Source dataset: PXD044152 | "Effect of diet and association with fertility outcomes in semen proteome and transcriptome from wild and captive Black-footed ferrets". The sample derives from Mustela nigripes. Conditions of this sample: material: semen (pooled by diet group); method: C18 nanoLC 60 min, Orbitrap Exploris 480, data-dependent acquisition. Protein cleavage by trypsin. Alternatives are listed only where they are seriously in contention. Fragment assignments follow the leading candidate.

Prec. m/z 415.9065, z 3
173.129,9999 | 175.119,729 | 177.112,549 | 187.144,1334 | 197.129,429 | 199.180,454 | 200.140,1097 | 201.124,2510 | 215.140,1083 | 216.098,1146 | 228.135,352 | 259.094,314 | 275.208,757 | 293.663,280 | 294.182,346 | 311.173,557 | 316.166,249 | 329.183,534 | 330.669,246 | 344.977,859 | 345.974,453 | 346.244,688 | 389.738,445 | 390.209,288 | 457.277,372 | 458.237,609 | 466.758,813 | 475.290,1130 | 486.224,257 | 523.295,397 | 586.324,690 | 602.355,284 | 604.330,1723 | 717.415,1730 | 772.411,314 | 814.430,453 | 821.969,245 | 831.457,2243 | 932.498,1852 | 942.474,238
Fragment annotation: 173.129: a2, 187.144: internal LT-28, 197.129: internal LT-18, 200.140: internal AK, 201.124: b2, 215.140: internal LT, 216.098: internal TN, 228.135: internal NL, 259.094: internal EE, 275.208: y2, 293.663: y5-18^2+, 311.173: internal LTN-18, 329.183: internal LTN, 346.244: y3, 457.277: y4-18, 458.237: y8-17^2+, 466.758: y8^2+, 475.290: y4, 523.295: y9^2+, 586.324: y5-18, 604.330: y5, 717.415: y6, 814.430: y7-17, 831.457: y7, 932.498: y8
First choice: SLLTNLEEAKK
Assignment confidence: confident
Elemental formula: C54H96N14O19
Calculated mass: 1244.6976 Da
Matched intensity: 85%
Bonds covered: 8 of 10
Neutral mass: 1244.698 Da
Stretches of unproven order: S1-L2